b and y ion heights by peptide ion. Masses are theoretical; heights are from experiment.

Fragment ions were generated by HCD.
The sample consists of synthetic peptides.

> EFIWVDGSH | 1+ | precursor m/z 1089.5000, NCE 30
156.077; 75% <y1> / 243.109; 24% <y2> / 277.118; 70% <b2> / 300.130; 74% <y3> /
390.202; 76% <b3> / 415.157; 100% <y4> / 514.226; 73% <y5> / 576.282; 31% <b4> /
675.350; 12% <b5> / 700.305; 71% <y6> / 813.389; 14% <y7>

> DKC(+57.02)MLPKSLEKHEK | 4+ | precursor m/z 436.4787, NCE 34
147.113; 59% <y1> / 202.584; 2% <b3++> / 207.111; 43% <y3++> / 244.129; 23% <b2> /
271.158; 13% <y4++> / 276.155; 24% <y2> / 335.680; 2% <y5++> / 365.877; 44% <y9+++> /
403.571; 3% <y10+++> / 404.160; 63% <b3> / 413.214; 69% <y3> / 435.738; 32% <y7++> /
480.736; 3% <b8++> / 489.920; 1% <b12+++> / 499.785; 37% <y8++> / 500.595; 29% <y12+++> /
532.934; 5% <b13+++> / 535.200; 62% <b4> / 541.309; 23% <y4> / 548.311; 100% <y9++> /
604.854; 14% <y10++> / 648.284; 12% <b5> / 670.352; 16% <y5> / 783.436; 7% <y6> /
870.468; 34% <y7> / 998.563; 6% <y8> / 1095.616; 1% <y9>

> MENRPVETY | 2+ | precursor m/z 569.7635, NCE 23
182.081; 75% <y1> / 261.090; 27% <b2> / 283.129; 100% <y2> / 364.181; 4% <b6++> /
375.133; 2% <b3> / 412.171; 9% <y3> / 428.703; 25% <b7++> / 479.227; 78% <b8++> /
504.243; 1% <y8++> / 531.234; 17% <b4> / 608.293; 9% <y5> / 727.356; 21% <b6> /
764.394; 2% <y6> / 856.398; 52% <b7> / 878.437; 18% <y7> / 957.446; 27% <b8> /
1007.479; 9% <y8>

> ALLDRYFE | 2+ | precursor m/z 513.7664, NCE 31
148.060; 9% <y1> / 185.128; 19% <b2> / 295.129; 4% <y2> / 569.341; 5% <b5> /
614.293; 9% <y4> / 729.320; 35% <y5> / 732.404; 6% <b6> / 842.404; 100% <y6> /
879.472; 4% <b7> / 955.488; 4% <y7>

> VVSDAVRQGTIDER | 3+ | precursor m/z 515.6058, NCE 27
175.119; 1% <y1> / 199.144; 12% <b2> / 304.162; 14% <y2> / 537.289; 2% <y9++> /
572.807; 8% <y10++> / 630.321; 5% <y11++> / 673.837; 100% <y12++> / 723.371; 13% <y13++>

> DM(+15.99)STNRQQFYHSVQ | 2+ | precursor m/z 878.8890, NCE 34
147.076; 86% <y1> / 246.145; 21% <y2> / 263.070; 26% <b2> / 333.177; 12% <y3> /
350.102; 6% <b3> / 425.180; 10% <b7++> / 470.236; 94% <y4> / 489.209; 35% <b8++> /
562.743; 31% <b9++> / 633.299; 20% <y5> / 644.275; 16% <b10++> / 712.804; 84% <b11++> /
721.293; 16% <b6> / 756.320; 78% <b12++> / 780.367; 16% <y6> / 821.376; 12% <y13++> /
849.352; 10% <b7> / 977.411; 33% <b8> / 1124.479; 52% <b9> / 1287.542; 100% <b10>

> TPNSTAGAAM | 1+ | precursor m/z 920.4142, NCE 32
150.058; 7% <y1> / 199.108; 75% <b2> / 221.095; 20% <y2> / 313.151; 54% <b3> /
400.183; 100% <b4> / 420.191; 15% <y5> / 501.230; 54% <b5> / 521.239; 64% <y6> /
572.267; 51% <b6> / 629.289; 32% <b7> / 700.326; 55% <b8> / 771.363; 21% <b9> /
819.367; 21% <y9>

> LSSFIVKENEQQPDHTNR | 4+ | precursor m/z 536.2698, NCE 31
175.119; 4% <y1> / 201.123; 27% <b2> / 264.138; 9% <y4++> / 288.155; 1% <b3> /
289.162; 3% <y2> / 370.178; 32% <y6++> / 390.210; 10% <y3> / 434.207; 2% <y7++> /
435.224; 10% <b4> / 498.236; 3% <y8++> / 499.234; 19% <y12+++> / 527.268; 33% <y4> /
532.257; 25% <y13+++> / 562.758; 3% <y9++> / 569.952; 25% <y14+++> / 618.975; 24% <y15+++> /
619.779; 10% <y10++> / 642.295; 18% <y5> / 647.985; 45% <y16+++> / 676.996; 47% <y17+++> /
684.300; 24% <y11++> / 739.348; 100% <y6> / 748.348; 54% <y12++> / 797.882; 41% <y13++> /
854.424; 17% <y14++> / 867.407; 10% <y7> / 927.958; 3% <y15++> / 971.474; 1% <y16++> /
995.465; 3% <y8> / 1238.551; 2% <y10>

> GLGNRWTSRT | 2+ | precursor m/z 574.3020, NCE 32
120.066; 23% <y1> / 171.113; 31% <b2> / 276.167; 8% <y2> / 363.199; 23% <y3> /
464.246; 38% <y4> / 498.278; 23% <b5> / 514.773; 100% <b9++> / 650.326; 62% <y5> /
684.358; 8% <b6> / 785.405; 23% <b7> / 872.437; 23% <b8>

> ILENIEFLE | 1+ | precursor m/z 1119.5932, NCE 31
148.060; 8% <y1> / 227.175; 49% <b2> / 261.145; 7% <y2> / 356.218; 39% <b3> /
470.261; 100% <b4> / 537.255; 6% <y4> / 583.345; 48% <b5> / 712.388; 22% <b6> /
859.456; 16% <b7>

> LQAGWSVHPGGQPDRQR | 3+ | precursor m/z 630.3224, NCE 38
175.119; 33% <y1> / 230.143; 4% <y3++> / 242.150; 61% <b2> / 303.178; 18% <y2> /
313.187; 10% <b3> / 457.234; 7% <y8++> / 459.279; 39% <y3> / 505.760; 81% <y9++> /
574.289; 42% <y10++> / 623.824; 18% <y11++> / 658.331; 2% <b13++> / 667.340; 45% <y12++> /
671.358; 3% <y5> / 760.379; 19% <y13++> / 788.890; 49% <y14++> / 824.409; 100% <y15++> /
879.447; 3% <b8> / 888.438; 7% <y16++> / 913.460; 8% <y8> / 1010.513; 30% <y9>

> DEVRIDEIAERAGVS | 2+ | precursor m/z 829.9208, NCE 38
106.050; 2% <y1> / 205.118; 5% <y2> / 245.077; 67% <b2> / 344.145; 11% <b3> /
429.204; 2% <b7++> / 485.746; 2% <b8++> / 489.278; 23% <y5> / 500.246; 20% <b4> /
613.330; 19% <b5> / 618.321; 7% <y6> / 658.352; 7% <y12++> / 663.836; 20% <b11++> /
689.358; 20% <y7> / 699.355; 9% <b12++> / 707.886; 100% <y13++> / 727.865; 11% <b13++> /
728.357; 52% <b6> / 772.407; 55% <y14++> / 777.400; 13% <b14++> / 802.442; 27% <y8> /
857.400; 31% <b7> / 931.484; 51% <y9> / 970.484; 19% <b8> / 1041.521; 16% <b9> /
1046.511; 40% <y10> / 1159.595; 30% <y11> / 1170.564; 13% <b10>

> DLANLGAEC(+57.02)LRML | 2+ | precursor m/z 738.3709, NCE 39
132.102; 19% <y1> / 229.118; 87% <b2> / 263.142; 3% <y2> / 300.155; 28% <b3> /
414.198; 20% <b4> / 419.243; 13% <y3> / 527.282; 7% <b5> / 532.328; 8% <y4> /
692.358; 20% <y5> / 821.401; 20% <y6> / 892.438; 21% <y7> / 949.459; 100% <y8> /
1062.543; 27% <y9> / 1176.586; 11% <y10> / 1247.624; 6% <y11>